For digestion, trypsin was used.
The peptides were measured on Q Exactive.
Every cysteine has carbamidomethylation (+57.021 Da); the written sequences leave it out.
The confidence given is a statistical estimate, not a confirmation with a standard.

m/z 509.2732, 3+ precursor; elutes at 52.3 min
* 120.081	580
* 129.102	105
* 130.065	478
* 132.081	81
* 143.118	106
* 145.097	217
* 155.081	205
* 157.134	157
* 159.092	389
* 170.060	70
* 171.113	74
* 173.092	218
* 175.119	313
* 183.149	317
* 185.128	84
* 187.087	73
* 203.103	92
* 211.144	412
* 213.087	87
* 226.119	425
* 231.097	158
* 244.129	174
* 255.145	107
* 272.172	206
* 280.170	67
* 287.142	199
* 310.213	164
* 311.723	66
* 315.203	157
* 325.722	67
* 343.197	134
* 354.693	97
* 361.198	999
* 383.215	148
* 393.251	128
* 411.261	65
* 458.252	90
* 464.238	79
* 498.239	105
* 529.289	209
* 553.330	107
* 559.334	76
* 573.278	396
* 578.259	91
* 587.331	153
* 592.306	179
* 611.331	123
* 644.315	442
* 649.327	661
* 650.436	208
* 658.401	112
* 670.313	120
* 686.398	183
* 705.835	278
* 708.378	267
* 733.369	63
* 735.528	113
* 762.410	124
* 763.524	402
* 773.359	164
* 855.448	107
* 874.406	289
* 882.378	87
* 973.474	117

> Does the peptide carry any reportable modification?
No.

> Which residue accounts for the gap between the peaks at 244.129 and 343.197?
gap=99.068; residue=valine (V); residue mass=99.068

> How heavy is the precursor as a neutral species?
Subtract 1.00728 from the m/z and multiply the result by 3: 1524.798 Da.

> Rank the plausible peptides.
ATAVPLVTEAPDWR, probability 99%

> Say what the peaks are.
a2: 145.10
b2-H2O: 155.08
immonium W: 159.09
b2: 173.09
y1: 175.12
b3-H2O: 226.12
b3: 244.13
y4++: 287.14
int. VPL: 310.21
a4: 315.20
b4: 343.20
y2: 361.20
int. PLVT: 411.26
b6: 553.33
y4: 573.28
y10++: 592.31
y5: 644.32
y6: 773.36
y7: 874.41
y8: 973.47

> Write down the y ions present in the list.
y1, y2, y4, y5, y6, y7, y8 and y10.

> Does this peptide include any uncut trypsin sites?
Missed cleavages: none.

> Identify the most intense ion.
mz=361.198; ion=y2; description=the last 2 residues (WR), charge 1+